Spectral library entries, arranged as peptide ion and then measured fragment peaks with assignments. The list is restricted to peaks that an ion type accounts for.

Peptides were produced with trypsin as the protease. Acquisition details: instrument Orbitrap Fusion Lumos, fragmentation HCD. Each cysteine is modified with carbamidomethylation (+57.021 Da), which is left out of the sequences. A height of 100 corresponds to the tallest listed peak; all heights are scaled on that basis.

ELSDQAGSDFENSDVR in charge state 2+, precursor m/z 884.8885
120.081/3 [F immonium] | 129.066/3 [internal AG] | 158.093/2 [y_1-NH3+]
175.072/4 [internal SD-CO] | 175.119/20 [y_1+] | 185.056/3 [internal SD-H2O]
200.103/4 [internal QA] | 201.123/3 [internal LS] | 202.083/2 [internal NS]
203.067/16 [internal SD] | 215.139/42 [a_2+] | 225.124/12 [b_2-H2O+]
243.134/13 [b_2+] | 244.093/14 [internal DQ] | 257.161/3 [y_2-NH3+]
274.188/81 [y_2+] | 312.156/11 [b_3-H2O+] | 313.115/9 [internal SDQ-H2O]
315.131/2 [internal DQA] | 330.166/2 [b_3+] | 331.125/20 [internal SDQ]
389.215/4 [y_3+] | 402.163/5 [internal SDQA] | 427.182/12 [b_4-H2O+]
444.210/8 [internal LSDQ] | 445.194/2 [b_4+] | 476.247/7 [y_4+]
555.242/6 [b_5-H2O+] | 590.291/19 [y_5+] | 626.280/7 [b_6-H2O+]
653.789/2 [y_12-H2O++] | 702.307/2 [y_6-NH3+] | 719.333/16 [y_6+]
849.375/2 [y_7-NH3+] | 866.402/45 [y_7+] | 964.404/3 [y_8-NH3+]
981.429/22 [y_8+] | 1051.444/2 [y_9-NH3+] | 1068.461/24 [y_9+]
1107.471/8 [y_10-H2O+] | 1125.482/100 [y_10+] | 1178.510/5 [y_11-H2O+]
1196.520/66 [y_11+] | 1306.568/3 [y_12-H2O+] | 1307.554/16 [y_12-NH3+]
1324.578/11 [y_12+] | 1439.604/9 [y_13+] | 1509.610/2 [y_14-NH3+]
1526.638/13 [y_14+]
Reliability: confident, 99%

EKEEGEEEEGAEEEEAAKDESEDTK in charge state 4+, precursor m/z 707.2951
129.066/12 [internal GA] | 129.103/34 [y_1-H2O+] | 130.087/8 [y_1-NH3+]
147.113/17 [y_1+] | 159.076/5 [internal EG-CO] | 173.093/6 [y_3-H2O++]
187.072/21 [internal EG] | 201.087/12 [internal AE] | 230.151/8 [a_2+]
231.098/13 [internal EE-CO] | 240.135/26 [b_2-H2O+] | 241.082/59 [internal EE-H2O]
248.161/73 [y_2+] | 258.109/10 [internal EGA] | 258.146/7 [b_2+]
259.093/50 [internal EE] | 298.104/16 [internal EEG-H2O] | 316.115/17 [internal EEG]
330.130/8 [internal AEE] | 363.188/12 [y_3+] | 369.177/17 [b_3-H2O+]
370.125/15 [internal EEE-H2O] | 387.153/10 [internal EEGA] | 387.187/9 [b_3+]
388.135/13 [internal EEE] | 445.156/9 [internal EEGE] | 476.218/5 [y_8++]
492.235/5 [y_4+] | 498.221/22 [b_4-H2O+] | 516.232/7 [b_4+]
537.231/11 [y_14+++] | 547.255/11 [y_10++] | 555.243/14 [b_5-H2O+]
573.253/7 [b_5+] | 579.263/16 [y_5+] | 602.772/6 [y_11-H2O++]
611.776/14 [y_11++] | 667.286/12 [y_12-H2O++] | 676.299/23 [y_12++]
684.285/30 [b_6-H2O+] | 702.295/16 [b_6+] | 731.814/17 [y_13-H2O++]
740.819/47 [y_13++] | 796.333/31 [y_14-H2O++] | 805.340/61 [y_14++]
813.328/27 [b_7-H2O+] | 823.332/39 [y_7+] | 831.338/27 [b_7+]
840.859/32 [y_15++] | 860.364/13 [y_16-H2O++] | 869.369/100 [y_16++]
924.886/22 [y_17-H2O++] | 933.891/32 [y_17++] | 942.371/19 [b_8-H2O+]
951.427/31 [y_8+] | 960.381/27 [b_8+] | 989.409/9 [y_18-H2O++]
998.409/10 [y_18++] | 1022.466/33 [y_9+] | 1071.413/6 [b_9-H2O+]
1089.422/5 [b_9+] | 1093.503/30 [y_10+] | 1128.435/8 [b_10-H2O+]
1146.441/9 [b_10+] | 1222.543/21 [y_11+] | 1351.590/9 [y_12+]
1480.629/7 [y_13+]
Reliability: confident, 99%

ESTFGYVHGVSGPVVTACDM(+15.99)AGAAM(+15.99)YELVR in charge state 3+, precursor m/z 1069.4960
120.081/37 [F immonium] | 133.043/18 [C(cam) immonium] | 136.076/29 [Y immonium]
175.119/66 [y_1+] | 199.072/12 [b_2-H2O+] | 254.151/13 [internal GPV]
274.188/20 [y_2+] | 300.119/17 [b_3-H2O+] | 387.272/26 [y_3+]
423.101/20 [internal CDM(+15.99)] | 516.315/16 [y_4+] | 679.376/30 [y_5+]
762.417/21 [y_6-CH4SO+] | 826.415/20 [y_6+] | 833.453/41 [y_7-CH4SO+]
897.451/38 [y_7+] | 904.491/17 [y_8-CH4SO+] | 921.411/22 [b_8+]
961.514/100 [y_9-CH4SO+] | 968.489/18 [y_8+] | 978.436/23 [b_9+]
1025.510/72 [y_9+] | 1032.553/44 [y_10-CH4SO+] | 1049.500/12 [a_10+]
1059.499/22 [b_10-H2O+] | 1077.496/36 [b_10+] | 1096.547/41 [y_10+]
1164.534/22 [b_11+] | 1179.589/24 [y_11-CH4SO+] | 1203.546/34 [b_12-H2O+]
1221.549/31 [b_12+] | 1243.582/15 [y_11+] | 1294.613/26 [y_12-CH4SO+]
1358.614/20 [y_12+] | 1389.685/22 [a_14+] | 1417.676/53 [b_14+]
1454.641/33 [y_13-CH4SO+] | 1488.751/12 [a_15+] | 1516.752/25 [b_15+]
1599.783/13 [b_16-H2O+] | 1626.727/19 [y_15-CH4SO+] | 1627.730/21 [y_15-CH4SO+ 13C]
Reliability: confident, 99%